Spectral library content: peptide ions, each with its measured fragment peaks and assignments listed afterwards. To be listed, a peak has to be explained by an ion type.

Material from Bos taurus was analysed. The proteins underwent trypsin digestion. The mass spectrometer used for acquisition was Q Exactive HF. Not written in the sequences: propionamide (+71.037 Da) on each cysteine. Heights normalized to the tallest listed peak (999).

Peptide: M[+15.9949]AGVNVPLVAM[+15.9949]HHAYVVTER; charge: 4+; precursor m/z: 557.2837
peak 175.119 / 525 "y(1)"
peak 191.085 / 308 "a(2)"
peak 212.103 / 177 "b(3)-CH4SO"
peak 219.081 / 392 "b(2)"
peak 228.134 / 297 "int AGV"
peak 271.141 / 254 "int GVN"
peak 276.102 / 188 "b(3)"
peak 375.170 / 307 "b(4)"
peak 405.211 / 156 "y(3)"
peak 425.214 / 316 "b(5)-CH4SO"
peak 489.213 / 809 "b(5)"
peak 504.278 / 353 "y(4)"
peak 524.283 / 514 "b(6)-CH4SO"
peak 546.951 / 302 "y(14)^3"
peak 547.285 / 673 "y(9)-H2O^2"
peak 588.278 / 668 "b(6)"
peak 603.347 / 236 "y(5)"
peak 629.802 / 204 "y(10)^2"
peak 633.320 / 334 "y(11)-CH4SO^2"
peak 665.323 / 527 "y(11)^2"
peak 682.858 / 584 "y(12)-CH4SO^2"
peak 714.855 / 985 "y(12)^2"
peak 766.409 / 354 "y(6)"
peak 771.395 / 414 "y(13)^2"
peak 787.922 / 718 "y(14)-CH4SO^2"
peak 819.924 / 999 "y(14)^2"
peak 837.442 / 699 "y(7)"
peak 974.498 / 672 "y(8)"
peak 1111.553 / 282 "y(9)"
Match confidence: near certain

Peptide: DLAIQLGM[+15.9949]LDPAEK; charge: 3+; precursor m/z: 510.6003
peak 147.112 / 121 "y(1)"
peak 157.133 / 207 "int LA-CO"
peak 185.129 / 183 "int LA"
peak 201.123 / 999 "a(2)"
peak 229.118 / 439 "b(2)"
peak 258.145 / 118 "y(2)-H2O"
peak 276.157 / 76 "y(2)"
peak 300.156 / 170 "b(3)"
peak 313.186 / 124 "int AIQ"
peak 444.246 / 587 "y(4)"
peak 559.272 / 78 "y(5)"
peak 672.361 / 82 "y(6)"
peak 876.416 / 92 "y(8)"
peak 925.497 / 96 "y(9)-CH4SO"
peak 989.488 / 118 "y(9)"
Match confidence: near certain